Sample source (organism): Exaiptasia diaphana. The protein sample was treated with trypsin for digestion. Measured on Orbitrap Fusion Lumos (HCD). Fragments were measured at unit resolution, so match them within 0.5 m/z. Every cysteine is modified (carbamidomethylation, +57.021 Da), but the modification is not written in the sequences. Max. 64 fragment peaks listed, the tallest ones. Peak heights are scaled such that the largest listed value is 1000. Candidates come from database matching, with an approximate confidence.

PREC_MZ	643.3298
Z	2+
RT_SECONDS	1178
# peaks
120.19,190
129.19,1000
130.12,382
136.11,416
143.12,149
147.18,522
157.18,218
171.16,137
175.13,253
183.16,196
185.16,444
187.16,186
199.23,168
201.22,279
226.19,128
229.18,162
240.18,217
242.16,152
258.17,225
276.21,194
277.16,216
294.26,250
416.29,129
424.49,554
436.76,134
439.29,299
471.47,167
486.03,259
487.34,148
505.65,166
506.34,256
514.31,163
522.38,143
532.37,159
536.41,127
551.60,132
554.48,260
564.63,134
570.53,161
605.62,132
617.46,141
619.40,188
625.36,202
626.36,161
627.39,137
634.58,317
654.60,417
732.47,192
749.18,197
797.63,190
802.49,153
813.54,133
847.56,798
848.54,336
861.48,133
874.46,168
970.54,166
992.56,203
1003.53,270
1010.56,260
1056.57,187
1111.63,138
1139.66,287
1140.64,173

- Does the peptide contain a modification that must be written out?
  None to report.

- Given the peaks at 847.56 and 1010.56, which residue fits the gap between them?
  A residue mass of 163.06, that of tyrosine (Y), matches the observed gap of 163.00.

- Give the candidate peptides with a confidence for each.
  {"HRPDLIDYEK": "99%"}

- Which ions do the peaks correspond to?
  y1 = 147.18, y3 = 439.29, y4 = 554.48, y8 = 992.56, b2 = 294.26, b4 = 506.34, b5 = 619.40, b6 = 732.47, b7 = 847.56, b7²⁺ = 424.49, b8 = 1010.56, b9 = 1139.66, b9²⁺ = 570.53, y1-H2O = 129.19, b2-NH3 = 277.16, a9 = 1111.63, y2 or b2-H2O = 276.21, parent-H2O²⁺ = 634.58, immonium Y = 136.11, b7 iso1 = 848.54, b9 iso1 = 1140.64

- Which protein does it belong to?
  Spectrin beta chain (A0A913X4F3), residues 252 to 261; number of other genes with the same peptide: 1.

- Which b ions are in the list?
  b2, b4, b5, b6, b7, b8 and b9.